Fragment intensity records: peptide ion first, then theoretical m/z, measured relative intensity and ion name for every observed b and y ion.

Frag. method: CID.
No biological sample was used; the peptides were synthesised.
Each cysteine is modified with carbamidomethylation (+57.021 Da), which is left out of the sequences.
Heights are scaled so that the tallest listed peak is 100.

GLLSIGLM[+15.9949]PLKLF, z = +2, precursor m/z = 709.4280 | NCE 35
<peaks>
279.17   18% [y2],
284.20   2% [b3],
371.23   3% [b4],
407.27   14% [y3],
439.26   1% [y7++],
467.78   1% [y8++],
484.31   5% [b5],
520.35   4% [y4],
524.32   4% [y9++],
541.33   3% [b6],
567.83   5% [y10++],
570.35   45% [b11++],
617.40   39% [y5],
624.38   8% [y11++],
626.89   100% [b12++],
654.42   8% [b7],
680.92   14% [y12++],
764.44   9% [y6],
801.45   18% [b8],
877.52   5% [y7],
898.51   1% [b9],
934.54   20% [y8],
1011.59   23% [b10],
1047.63   5% [y9],
1134.66   8% [y10],
1139.69   76% [b11],
1252.77   8% [b12]
</peaks>

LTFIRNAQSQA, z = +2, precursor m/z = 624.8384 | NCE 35
<peaks>
215.14   2% [b2],
218.11   2% [y2],
305.15   9% [y3],
362.21   1% [b3],
373.22   3% [b6++],
408.74   3% [b7++],
433.20   5% [y4],
444.24   2% [y8++],
472.77   4% [b8++],
475.29   4% [b4],
504.24   4% [y5],
516.29   27% [b9++],
517.77   17% [y9++],
568.30   4% [y10++],
580.31   100% [b10++],
618.28   1% [y6],
631.39   5% [b5],
745.44   5% [b6],
774.39   8% [y7],
816.47   14% [b7],
887.47   1% [y8],
944.53   32% [b8],
1031.56   11% [b9],
1034.54   5% [y9]
</peaks>

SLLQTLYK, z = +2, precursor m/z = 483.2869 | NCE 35
<peaks>
147.11   2% [y1],
201.12   36% [b2],
310.18   14% [y2],
314.21   12% [b3],
326.69   1% [y5++],
383.23   26% [y6++],
423.26   7% [y3],
439.77   6% [y7++],
442.27   5% [b4],
524.31   15% [y4],
543.31   1% [b5],
652.37   30% [y5],
656.40   6% [b6],
765.45   100% [y6],
819.46   6% [b7]
</peaks>